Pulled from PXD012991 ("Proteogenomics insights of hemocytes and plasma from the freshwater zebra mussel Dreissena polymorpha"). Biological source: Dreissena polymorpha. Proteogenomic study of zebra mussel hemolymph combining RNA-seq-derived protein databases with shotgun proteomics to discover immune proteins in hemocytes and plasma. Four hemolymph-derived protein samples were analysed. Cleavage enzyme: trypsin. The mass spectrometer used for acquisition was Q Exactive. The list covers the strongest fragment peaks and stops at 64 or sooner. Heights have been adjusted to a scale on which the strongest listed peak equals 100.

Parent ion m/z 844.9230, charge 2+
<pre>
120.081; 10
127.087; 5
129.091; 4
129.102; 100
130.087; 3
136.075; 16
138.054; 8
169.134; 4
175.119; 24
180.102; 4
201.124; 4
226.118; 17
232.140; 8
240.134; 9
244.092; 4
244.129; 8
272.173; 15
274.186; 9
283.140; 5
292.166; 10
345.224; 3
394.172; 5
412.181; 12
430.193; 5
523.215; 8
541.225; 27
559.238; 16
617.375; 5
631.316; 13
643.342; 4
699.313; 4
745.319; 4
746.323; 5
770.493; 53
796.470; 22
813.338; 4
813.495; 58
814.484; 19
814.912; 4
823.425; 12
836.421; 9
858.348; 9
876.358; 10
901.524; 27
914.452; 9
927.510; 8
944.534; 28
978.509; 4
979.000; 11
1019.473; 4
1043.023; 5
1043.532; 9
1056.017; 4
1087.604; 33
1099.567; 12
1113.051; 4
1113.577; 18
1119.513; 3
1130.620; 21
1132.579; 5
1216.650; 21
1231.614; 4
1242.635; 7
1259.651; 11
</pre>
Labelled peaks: 175.119 -> y1, 232.140 -> y2, 345.224 -> y3, 617.375 -> y5, 813.495 -> y7, 944.534 -> y8, 1130.620 -> y9, 1259.651 -> y10, 430.193 -> b4, 559.238 -> b5, 745.319 -> b6, 876.358 -> b7, 796.470 -> y7-NH3, 927.510 -> y8-NH3, 1113.577 -> y9-NH3, 1242.635 -> y10-NH3, 412.181 -> b4-H2O, 541.225 -> b5-H2O, 858.348 -> b7-H2O, 836.421 -> precursor-NH3++
Interpretation: EGDKEWMPVTK(carb)LGR (very likely)
Intensity explained: 37%
Bonds covered: 8 of 13
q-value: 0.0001
Protein match: Small ribosomal subunit protein uS5 (DPMN_029942, A0A9D4RFX4)
Position in protein: 52-65